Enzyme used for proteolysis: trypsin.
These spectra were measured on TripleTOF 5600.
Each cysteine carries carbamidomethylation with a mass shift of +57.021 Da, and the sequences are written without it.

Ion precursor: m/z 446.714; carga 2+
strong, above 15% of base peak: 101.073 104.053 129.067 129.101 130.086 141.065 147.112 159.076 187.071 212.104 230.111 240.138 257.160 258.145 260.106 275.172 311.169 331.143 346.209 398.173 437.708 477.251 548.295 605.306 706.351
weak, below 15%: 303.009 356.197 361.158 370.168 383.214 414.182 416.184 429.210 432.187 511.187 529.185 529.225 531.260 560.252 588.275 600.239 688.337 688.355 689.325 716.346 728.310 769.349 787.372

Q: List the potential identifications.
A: DATGAMAQK
Estimated confidence: very high, 99%

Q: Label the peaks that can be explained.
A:
imm(M)	104.053
internal GA	129.067
y1-H2O	129.101
y1-NH3	130.086
y1	147.112
a2	159.076
b2	187.071
y2-H2O	257.160
y2-NH3	258.145
internal GAM	260.106
y2	275.172
internal MAQ	331.143
y3	346.209
b5-H2O	398.173
b5	416.184
prec-H2O^2+	437.708
y4	477.251
y5-NH3	531.260
y5	548.295
y6-NH3	588.275
b7-H2O	600.239
y6	605.306
y7-H2O	688.337
y7-NH3	689.325
y7	706.351
b8-H2O	728.310